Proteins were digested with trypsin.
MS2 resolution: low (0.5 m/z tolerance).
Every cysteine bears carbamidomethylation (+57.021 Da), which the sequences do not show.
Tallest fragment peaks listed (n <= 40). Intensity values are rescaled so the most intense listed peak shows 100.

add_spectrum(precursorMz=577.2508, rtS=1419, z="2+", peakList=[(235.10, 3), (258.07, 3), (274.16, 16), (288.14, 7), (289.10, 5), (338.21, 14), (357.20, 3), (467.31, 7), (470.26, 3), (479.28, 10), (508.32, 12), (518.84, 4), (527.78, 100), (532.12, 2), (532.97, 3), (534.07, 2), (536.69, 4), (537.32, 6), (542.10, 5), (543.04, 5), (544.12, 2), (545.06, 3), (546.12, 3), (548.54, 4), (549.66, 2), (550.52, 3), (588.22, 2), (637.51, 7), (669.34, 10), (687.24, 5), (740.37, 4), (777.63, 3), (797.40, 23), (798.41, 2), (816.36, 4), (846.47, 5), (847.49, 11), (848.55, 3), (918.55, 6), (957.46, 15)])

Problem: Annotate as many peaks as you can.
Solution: y2 at 338.21, y5 at 669.34, y6 at 740.37, y7 at 797.40, y8 at 957.46, y8(2+) at 479.28, y9(2+) at 527.78, b3 at 357.20, b7 at 687.24, b8 at 816.36

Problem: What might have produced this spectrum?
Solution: VPCGASDEYR, 0.99

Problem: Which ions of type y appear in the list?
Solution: y2, y5, y6, y7, y8 and y9.